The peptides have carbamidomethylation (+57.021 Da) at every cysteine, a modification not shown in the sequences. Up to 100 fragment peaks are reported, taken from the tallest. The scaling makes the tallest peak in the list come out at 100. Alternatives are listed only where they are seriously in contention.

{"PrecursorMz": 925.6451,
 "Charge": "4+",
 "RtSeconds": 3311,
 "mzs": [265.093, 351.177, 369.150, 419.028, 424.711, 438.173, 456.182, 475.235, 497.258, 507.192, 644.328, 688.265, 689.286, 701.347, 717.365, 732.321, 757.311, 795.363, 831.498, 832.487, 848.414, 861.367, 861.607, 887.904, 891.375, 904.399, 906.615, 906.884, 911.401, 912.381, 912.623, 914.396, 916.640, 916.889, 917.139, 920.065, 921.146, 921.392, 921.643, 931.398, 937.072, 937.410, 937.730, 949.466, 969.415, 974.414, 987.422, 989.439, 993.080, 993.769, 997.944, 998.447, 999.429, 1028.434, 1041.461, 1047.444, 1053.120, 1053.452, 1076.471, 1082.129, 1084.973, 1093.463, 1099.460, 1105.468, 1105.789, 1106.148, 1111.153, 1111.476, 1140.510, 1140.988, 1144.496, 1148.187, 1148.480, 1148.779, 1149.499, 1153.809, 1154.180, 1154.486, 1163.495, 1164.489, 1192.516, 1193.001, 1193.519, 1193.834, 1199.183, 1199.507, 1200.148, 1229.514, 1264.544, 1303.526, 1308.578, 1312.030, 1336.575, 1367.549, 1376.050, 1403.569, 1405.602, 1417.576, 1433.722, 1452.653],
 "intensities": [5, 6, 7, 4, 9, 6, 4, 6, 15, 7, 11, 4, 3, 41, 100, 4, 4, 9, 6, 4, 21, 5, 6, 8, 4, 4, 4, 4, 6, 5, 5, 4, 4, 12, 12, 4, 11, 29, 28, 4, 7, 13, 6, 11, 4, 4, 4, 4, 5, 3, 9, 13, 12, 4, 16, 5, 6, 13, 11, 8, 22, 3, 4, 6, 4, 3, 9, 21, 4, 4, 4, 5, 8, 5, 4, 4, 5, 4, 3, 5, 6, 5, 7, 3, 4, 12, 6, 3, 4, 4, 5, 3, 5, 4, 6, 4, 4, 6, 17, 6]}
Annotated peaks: y4 497.26, y5 +F 644.33, y6 +G 701.35, y6²⁺ 351.18, y7 +F 848.41, y7²⁺ 424.71, y8 +T 949.47, y8²⁺ 475.24, y14 1452.65, y15²⁺ +H 795.36, y17²⁺ +GQ 887.90, y19²⁺ +GY 997.94, y20²⁺ +S 1041.46, y21²⁺ +S 1084.97, y23²⁺ +SQ 1192.52, y25²⁺ +GS 1264.54, y27²⁺ +GS 1336.58, y28³⁺ +H 937.07, y31³⁺ +YGQ 1053.12, y32³⁺ +S 1082.13, y33³⁺ +S 1111.15, b3 +SH[Oxidation]Q 369.15, b4 +S 456.18, b14 1403.57, b27²⁺ 1312.03, b28²⁺ +Q 1376.05, y19-NH3²⁺ 989.44, y21-NH3²⁺ 1076.47, b4-H2O 438.17, b6-H2O 688.27, b15-H2O²⁺ 757.31, b27-NH3²⁺ 1303.53, b28-NH3²⁺ 1367.55, b29-H2O²⁺ 1417.58, prec-H2O⁴⁺ 921.15, prec-NH3⁴⁺ 921.39, prec-NH3⁴⁺+i 921.64, y28³⁺+i 937.41, y19²⁺+i 998.45, y31³⁺+i 1053.45
Potential peptides: {"SH[Oxidation]QSSYGQHGSGSSQSSGYGQHGSSSGQTFGFGQHR": 0.70}

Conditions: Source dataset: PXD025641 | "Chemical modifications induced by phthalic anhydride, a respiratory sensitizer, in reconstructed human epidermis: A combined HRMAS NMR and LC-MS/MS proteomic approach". The sample was sourced from Homo sapiens. Sample conditions: material: reconstructed human epidermis. Peptides were produced with trypsin as the protease. The experiment used Q Exactive HF as its mass spectrometer.